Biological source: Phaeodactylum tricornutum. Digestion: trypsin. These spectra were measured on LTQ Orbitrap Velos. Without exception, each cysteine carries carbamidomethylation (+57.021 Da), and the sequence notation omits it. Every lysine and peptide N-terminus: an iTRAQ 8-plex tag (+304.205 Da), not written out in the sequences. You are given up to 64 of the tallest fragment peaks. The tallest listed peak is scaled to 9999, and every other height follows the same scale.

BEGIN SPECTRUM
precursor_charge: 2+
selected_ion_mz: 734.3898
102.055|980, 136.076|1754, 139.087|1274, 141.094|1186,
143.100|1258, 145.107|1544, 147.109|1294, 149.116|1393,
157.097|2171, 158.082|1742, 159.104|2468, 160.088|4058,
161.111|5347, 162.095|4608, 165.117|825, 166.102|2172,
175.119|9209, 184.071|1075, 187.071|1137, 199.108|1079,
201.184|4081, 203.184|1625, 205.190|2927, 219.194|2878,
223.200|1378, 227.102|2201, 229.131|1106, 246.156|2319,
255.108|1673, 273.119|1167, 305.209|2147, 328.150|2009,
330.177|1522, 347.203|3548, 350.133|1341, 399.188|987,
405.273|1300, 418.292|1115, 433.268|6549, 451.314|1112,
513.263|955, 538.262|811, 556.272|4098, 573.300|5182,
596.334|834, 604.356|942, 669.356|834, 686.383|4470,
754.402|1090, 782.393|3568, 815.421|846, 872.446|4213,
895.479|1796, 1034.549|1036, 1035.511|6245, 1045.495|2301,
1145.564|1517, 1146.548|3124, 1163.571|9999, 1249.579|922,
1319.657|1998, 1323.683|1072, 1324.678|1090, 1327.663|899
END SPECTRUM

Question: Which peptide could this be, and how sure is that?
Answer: QYGELPETAR
Chance of being right: 99%

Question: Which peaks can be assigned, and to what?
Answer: 175.119 is y1, 246.156 is y2, 347.203 is y3, 573.300 is y5, 686.383 is y6, 815.421 is y7, 872.446 is y8, 1035.511 is y9, 433.268 is b1, 596.334 is b2, 782.393 is b4, 895.479 is b5, 229.131 is y2-NH3, 330.177 is y3-NH3, 556.272 is y5-NH3, 669.356 is y6-NH3, 405.273 is a1, 754.402 is a4, 328.150 is internal PET, 350.133 is internal YGE, 399.188 is internal PETA, 102.055 is immonium E, 136.076 is immonium Y

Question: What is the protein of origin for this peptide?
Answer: Eukaryotic translation initiation factor 4C (PHATRDRAFT_8976, B7FP79), residues 100 to 109.

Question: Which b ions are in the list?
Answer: b1, b2, b4 and b5.

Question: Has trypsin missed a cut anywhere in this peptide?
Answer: None present.

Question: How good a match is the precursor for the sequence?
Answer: A theoretical m/z of 734.3909 puts the error at -1.5 ppm.